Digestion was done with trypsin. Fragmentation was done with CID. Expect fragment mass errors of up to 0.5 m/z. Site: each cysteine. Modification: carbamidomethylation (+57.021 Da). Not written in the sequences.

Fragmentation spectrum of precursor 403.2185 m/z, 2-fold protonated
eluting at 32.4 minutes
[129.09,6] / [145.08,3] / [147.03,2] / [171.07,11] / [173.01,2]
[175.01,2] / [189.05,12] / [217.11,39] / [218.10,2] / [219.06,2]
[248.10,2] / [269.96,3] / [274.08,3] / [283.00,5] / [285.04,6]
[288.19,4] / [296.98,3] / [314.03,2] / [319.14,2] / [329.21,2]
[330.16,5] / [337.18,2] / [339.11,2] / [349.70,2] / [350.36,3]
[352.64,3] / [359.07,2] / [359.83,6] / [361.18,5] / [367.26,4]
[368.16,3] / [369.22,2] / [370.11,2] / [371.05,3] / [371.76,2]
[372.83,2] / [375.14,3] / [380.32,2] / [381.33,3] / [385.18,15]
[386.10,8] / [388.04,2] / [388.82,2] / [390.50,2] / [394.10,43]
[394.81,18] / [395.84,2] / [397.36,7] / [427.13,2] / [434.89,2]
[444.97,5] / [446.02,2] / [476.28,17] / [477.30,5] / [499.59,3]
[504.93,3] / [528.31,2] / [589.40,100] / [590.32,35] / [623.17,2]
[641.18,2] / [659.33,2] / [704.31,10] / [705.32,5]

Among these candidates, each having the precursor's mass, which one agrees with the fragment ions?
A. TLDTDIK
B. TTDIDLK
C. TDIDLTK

Choose C, TDIDLTK. Matched b and y ions stand at 7 for A, 5 for B and 11 for C.

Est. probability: 99%
Fragment assignments:
  589.40 y5
  394.10 precursor-18^2
  217.11 b2
  590.32 y5 isotope
  476.28 y4
  189.05 a2
  704.31 y6
  129.09 y1-18
  705.32 y6 isotope
  361.18 y3
  477.30 y4 isotope
  330.16 b3
  427.13 b4-18
  147.03 y1
  659.33 b6